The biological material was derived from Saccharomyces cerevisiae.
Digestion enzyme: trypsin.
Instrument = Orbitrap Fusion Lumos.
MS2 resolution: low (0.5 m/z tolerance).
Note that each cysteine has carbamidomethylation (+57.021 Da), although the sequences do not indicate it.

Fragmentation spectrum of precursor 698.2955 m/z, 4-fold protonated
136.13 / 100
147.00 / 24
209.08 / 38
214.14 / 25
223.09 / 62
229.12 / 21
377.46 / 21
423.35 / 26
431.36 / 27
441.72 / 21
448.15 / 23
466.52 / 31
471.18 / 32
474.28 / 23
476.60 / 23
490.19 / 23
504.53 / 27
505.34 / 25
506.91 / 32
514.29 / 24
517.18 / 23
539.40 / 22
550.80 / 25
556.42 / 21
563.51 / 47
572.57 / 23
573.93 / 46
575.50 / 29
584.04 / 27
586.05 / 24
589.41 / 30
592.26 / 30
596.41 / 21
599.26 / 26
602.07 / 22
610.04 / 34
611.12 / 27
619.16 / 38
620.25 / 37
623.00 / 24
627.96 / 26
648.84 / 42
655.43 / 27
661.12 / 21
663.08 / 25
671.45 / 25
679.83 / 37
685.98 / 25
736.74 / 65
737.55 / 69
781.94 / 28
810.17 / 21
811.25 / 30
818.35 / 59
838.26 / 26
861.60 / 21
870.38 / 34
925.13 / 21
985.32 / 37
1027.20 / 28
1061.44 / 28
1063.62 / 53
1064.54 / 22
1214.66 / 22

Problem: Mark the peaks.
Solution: 136.13 immonium Y, 147.00 y1, 448.15 b4-H2O, 550.80 y10++, 563.51 y5, 592.26 b6-H2O, 610.04 b6, 736.74 y14++, 818.35 y15++, 838.26 b8, 870.38 y8, 985.32 y9, 1214.66 y11

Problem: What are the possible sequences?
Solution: KSSYGSNNDDSYGSNNDDSYGSSNKK
Conf.: almost certain

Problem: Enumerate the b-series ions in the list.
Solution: b6 and b8.

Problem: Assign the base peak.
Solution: The ion immonium Y accounts for m/z 136.13: the immonium ion of tyrosine.